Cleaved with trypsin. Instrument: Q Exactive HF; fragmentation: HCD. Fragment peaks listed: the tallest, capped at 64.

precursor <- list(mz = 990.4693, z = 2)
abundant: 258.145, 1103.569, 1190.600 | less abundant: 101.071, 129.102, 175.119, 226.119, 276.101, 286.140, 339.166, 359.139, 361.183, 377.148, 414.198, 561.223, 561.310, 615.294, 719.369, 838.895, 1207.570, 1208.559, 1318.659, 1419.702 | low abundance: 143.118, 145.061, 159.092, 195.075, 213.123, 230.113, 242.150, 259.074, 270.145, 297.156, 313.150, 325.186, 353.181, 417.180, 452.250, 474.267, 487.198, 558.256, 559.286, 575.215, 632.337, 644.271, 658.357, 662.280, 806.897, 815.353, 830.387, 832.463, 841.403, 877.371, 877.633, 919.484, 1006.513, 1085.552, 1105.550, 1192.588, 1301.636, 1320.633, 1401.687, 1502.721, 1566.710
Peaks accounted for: 175.119 y_1 +R, 361.183 y_3 +GE, 474.267 y_4 +L, 632.337 y_6 +AS, 719.369 y_7 +S, 919.484 y_9 +SL, 1006.513 y_10 +S, 1103.569 y_11 +P, 1190.600 y_12 +S, 1318.659 y_13 +Q, 1419.702 y_14 +T, 286.140 b_2 +[Carbamidomethyl]-DI, 414.198 b_3 +Q, 662.280 b_5 +M[Oxidation]T, 877.371 b_7 +QS, 1085.552 y_11-18, 1301.636 y_13-17, 1401.687 y_14-18, 838.895 y_16-18^2, 644.271 b_5-18, 145.061 a_1, 258.145 a_2, 230.113 int TQ, 242.150 int IQ, 276.101 int QM[Oxidation], 313.150 int QSP, 359.139 int QM[Oxidation]T-18, 377.148 int QM[Oxidation]T, 101.071 Q immonium
Rank 1: [Carbamidomethyl]-DIQM[Oxidation]TQSPSSLSASLGER
Certainty: 0.70
Measured neutral mass: 1978.924 Da